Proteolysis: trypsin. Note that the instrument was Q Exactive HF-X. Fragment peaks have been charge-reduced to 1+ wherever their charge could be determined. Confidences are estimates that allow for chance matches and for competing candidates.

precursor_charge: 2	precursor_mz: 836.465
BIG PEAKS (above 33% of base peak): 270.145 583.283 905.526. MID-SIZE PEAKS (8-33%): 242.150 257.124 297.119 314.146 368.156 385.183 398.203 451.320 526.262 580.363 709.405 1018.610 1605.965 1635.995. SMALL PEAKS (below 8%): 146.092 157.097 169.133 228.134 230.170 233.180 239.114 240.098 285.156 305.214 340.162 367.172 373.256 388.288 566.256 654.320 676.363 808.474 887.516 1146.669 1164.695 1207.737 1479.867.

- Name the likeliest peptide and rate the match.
  * [Acetyl]-AGVQQGAIPVEEK[TMTpro]: secure, 99%

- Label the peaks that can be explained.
  m/z 157.097: int GV
m/z 228.134: int VQ
m/z 242.150: a3
m/z 257.124: int QQ
m/z 270.145: b3
m/z 285.156: int GVQ
m/z 305.214: intact tag
m/z 314.146: int QQG
m/z 385.183: int QQGA
m/z 398.203: b4
m/z 451.320: y1
m/z 526.262: b5
m/z 566.256: b6-NH3
m/z 580.363: y2
m/z 583.283: b6
m/z 654.320: b7
m/z 709.405: y3
m/z 808.474: y4
m/z 887.516: y5-H2O
m/z 905.526: y5
m/z 1018.610: y6
m/z 1146.669: y8